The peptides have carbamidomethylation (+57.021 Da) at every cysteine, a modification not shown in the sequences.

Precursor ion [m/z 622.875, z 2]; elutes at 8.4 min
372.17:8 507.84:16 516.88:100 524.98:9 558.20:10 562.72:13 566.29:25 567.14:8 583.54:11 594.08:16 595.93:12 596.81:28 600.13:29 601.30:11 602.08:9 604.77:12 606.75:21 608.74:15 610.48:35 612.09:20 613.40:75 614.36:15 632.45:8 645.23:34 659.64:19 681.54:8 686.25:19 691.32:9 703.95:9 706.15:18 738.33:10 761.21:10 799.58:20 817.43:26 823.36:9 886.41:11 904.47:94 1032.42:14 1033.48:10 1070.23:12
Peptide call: IVKSGDASLAKR
Confidence in the match: confident, 99%
Matched intensity: 51%
Bonds covered: 5 of 11
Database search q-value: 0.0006
From protein: Iron-regulated ABC transporter ATPase subunit SufC (C8U37_1126, A0A2T5IIU6)
Protein's organism: Trichococcus patagoniensis
Residues the ladder does not order: G5-D6, A7-R12
Peak labels:
645.23: y6
817.43: y8
904.47: y9
1032.42: y10
516.88: y10²⁺
566.29: y11²⁺
600.13: b6
886.41: y9-H2O
613.40: p-H2O²⁺
601.30: b6 13C
1033.48: y10 13C

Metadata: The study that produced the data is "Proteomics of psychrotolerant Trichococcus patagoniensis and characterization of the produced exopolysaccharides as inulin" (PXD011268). Source organism: Trichococcus patagoniensis. Experimental condition: strain: DSM 18806T; material: cells; treatment: growth at 30 °C; extract: French press lysate, in-gel tryptic digest; fraction: gel slice c. Peptides were produced with trypsin as the protease. Instrument: LTQ Orbitrap, CID. Fragments were measured at unit resolution, so match them within 0.5 m/z.